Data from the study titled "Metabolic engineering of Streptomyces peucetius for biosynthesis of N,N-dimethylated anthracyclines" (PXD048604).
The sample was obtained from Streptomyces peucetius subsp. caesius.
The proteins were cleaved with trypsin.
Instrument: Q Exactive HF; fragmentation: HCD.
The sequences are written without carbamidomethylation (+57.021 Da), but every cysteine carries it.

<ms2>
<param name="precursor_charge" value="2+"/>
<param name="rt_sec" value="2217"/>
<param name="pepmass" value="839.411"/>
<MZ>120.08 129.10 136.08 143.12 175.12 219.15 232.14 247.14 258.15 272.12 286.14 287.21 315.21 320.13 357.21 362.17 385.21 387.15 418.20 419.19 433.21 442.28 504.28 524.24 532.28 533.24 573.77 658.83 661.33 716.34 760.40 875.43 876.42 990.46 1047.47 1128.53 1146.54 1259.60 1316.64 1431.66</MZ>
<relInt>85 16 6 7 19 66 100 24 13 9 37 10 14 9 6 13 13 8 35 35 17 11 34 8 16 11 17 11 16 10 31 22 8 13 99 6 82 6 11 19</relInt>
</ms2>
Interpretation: FVDGIVGDDVKDADGR
Assignment confidence: high
Next best: none close
PTMs: none
Explained intensity: 85%
Bond coverage: 13 of 15
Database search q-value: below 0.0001
Order not fixed by the main ion series: F1-V2, A13-D14
Fragment annotation:
175.12  y1
232.14  y2
418.20  y4
533.24  y5
661.33  y6
760.40  y7
875.43  y8
990.46  y9
1047.47  y10
524.24  y10^2+
1146.54  y11
573.77  y11^2+
1316.64  y13
658.83  y13^2+
716.34  y14^2+
247.14  b2
362.17  b3
419.19  b4
532.28  b5
1128.53  y11-18
219.15  a2
504.28  a5
272.12  int. VDG
286.14  int. DGI
385.21  int. VDGI
387.15  int. VGDD
120.08  imm. F